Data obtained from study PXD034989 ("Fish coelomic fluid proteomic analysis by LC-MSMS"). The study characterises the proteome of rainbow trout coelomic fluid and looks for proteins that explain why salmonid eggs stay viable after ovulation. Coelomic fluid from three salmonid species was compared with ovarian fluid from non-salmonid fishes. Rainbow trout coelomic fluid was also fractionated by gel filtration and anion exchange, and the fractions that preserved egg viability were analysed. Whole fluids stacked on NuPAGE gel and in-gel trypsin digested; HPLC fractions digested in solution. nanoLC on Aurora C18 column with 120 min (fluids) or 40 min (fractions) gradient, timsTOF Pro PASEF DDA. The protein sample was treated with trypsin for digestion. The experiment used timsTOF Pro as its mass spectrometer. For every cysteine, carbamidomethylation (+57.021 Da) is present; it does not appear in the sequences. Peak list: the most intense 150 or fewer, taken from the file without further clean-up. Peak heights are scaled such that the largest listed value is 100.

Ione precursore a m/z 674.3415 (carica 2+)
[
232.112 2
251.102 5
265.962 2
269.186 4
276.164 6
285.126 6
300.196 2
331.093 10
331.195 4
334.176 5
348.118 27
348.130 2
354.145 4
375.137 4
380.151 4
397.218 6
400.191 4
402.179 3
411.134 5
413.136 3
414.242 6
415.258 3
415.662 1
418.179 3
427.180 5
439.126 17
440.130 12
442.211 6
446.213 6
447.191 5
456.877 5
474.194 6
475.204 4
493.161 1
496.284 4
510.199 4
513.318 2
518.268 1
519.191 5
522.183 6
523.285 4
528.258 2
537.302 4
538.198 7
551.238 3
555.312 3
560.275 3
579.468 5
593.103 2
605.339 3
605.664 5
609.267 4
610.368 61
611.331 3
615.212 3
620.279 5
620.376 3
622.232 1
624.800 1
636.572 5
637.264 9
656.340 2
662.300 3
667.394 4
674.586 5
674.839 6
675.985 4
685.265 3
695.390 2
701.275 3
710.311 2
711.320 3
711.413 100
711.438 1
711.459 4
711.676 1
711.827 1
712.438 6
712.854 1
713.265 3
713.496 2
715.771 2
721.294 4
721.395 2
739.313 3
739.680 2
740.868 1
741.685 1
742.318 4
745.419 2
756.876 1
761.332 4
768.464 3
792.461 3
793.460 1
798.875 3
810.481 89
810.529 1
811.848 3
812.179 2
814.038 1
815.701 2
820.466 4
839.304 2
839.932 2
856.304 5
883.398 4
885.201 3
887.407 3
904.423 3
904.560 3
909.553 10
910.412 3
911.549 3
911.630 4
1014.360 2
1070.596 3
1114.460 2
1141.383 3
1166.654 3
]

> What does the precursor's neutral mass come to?
Taking the proton mass 1.00728 off the m/z and then multiplying by 2 gives 1346.668 Da.

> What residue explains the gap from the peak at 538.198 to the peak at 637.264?
Delta = 99.066; match: valine (V) (residue mass 99.068).

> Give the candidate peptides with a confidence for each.
YDCVVTPVPAAR - 99%

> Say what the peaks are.
711.413 (y(7)) | 810.481 (y(8)) | 610.368 (y(6)) | 439.126 (b(3)) | 909.553 (y(9)) | 637.264 (b(5)) | 538.198 (b(4)) | 397.218 (y(4)-NH3) | 414.242 (y(4)) | 251.102 (a(2)) | 411.134 (a(3)) | 609.267 (a(5)) | 496.284 (y(5)-NH3) | 510.199 (a(4)) | 792.461 (y(8)-H2O) | 513.318 (y(5)) | 793.460 (y(8)-H2O M+1)

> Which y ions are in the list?
y4, y5, y6, y7, y8 and y9.

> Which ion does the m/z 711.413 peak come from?
The ion at m/z 711.413 is y(7), corresponding to the last 7 residues (TPVPAAR), charge 1+.

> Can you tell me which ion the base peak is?
m/z 711.413 = y(7); the last 7 residues (TPVPAAR), charge 1+.

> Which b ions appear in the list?
b3, b4 and b5.